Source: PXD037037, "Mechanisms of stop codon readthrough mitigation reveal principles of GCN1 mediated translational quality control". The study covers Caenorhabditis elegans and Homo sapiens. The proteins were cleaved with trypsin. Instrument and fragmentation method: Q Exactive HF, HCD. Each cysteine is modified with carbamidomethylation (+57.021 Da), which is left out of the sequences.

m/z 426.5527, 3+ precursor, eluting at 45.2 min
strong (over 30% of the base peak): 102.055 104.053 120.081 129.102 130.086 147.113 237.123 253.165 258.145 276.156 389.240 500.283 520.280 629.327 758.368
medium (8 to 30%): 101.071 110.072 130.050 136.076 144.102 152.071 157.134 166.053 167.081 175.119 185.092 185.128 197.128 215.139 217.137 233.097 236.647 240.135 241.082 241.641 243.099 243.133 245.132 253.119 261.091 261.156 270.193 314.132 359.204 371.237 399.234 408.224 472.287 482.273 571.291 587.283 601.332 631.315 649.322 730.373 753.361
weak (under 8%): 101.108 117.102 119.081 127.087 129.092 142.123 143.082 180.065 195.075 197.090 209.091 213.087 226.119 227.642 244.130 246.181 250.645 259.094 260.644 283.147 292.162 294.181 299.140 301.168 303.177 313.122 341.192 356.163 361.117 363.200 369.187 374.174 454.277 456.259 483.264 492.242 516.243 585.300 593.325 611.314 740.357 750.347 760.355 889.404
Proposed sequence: LRETEEMLEK
Confidence: 0.99
Competing matches: none
PTMs: none
Elemental formula: C53H92N14O20S
Theoretical neutral mass: 1276.6333 Da
Intensity explained: 64%
Backbone bonds with an ion: 8 of 9
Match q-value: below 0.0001
Species: Caenorhabditis elegans
Neutral mass: 1276.636 Da
Explained peaks: 102.055 (immonium E) | 147.113 (y1) | 129.102 (y1-H2O) | 258.145 (y2-H2O) | 130.086 (y1-NH3) | 389.240 (y3) | 629.327 (b5) | 104.053 (immonium M) | 276.156 (y2) | 500.283 (b4) | 253.165 (b2-NH3) | 520.280 (y4) | 758.368 (b6) | 482.273 (b4-H2O) | 217.137 (internal ML-CO) | 270.193 (b2) | 601.332 (a5) | 472.287 (a4) | 649.322 (y5) | 215.139 (internal LE-CO) | 243.133 (internal LE) | 399.234 (b3) | 261.091 (internal EM) | 245.132 (internal ML) | 631.315 (y5-H2O) | 241.641 (b4-H2O 2+) | 730.373 (a6) | 371.237 (a3) | 241.082 (internal EE-H2O) | 233.097 (internal EM-CO) | 374.174 (internal EML) | 611.314 (b5-H2O) | 356.163 (internal EML-H2O) | 740.357 (b6-H2O) | 250.645 (b4 2+) | 516.243 (internal RETE) | 260.644 (y4 2+) | 101.108 (immonium K) | 889.404 (b7) | 127.087 (b2-NH3 2+) | 760.355 (y6-H2O) | 259.094 (internal EE)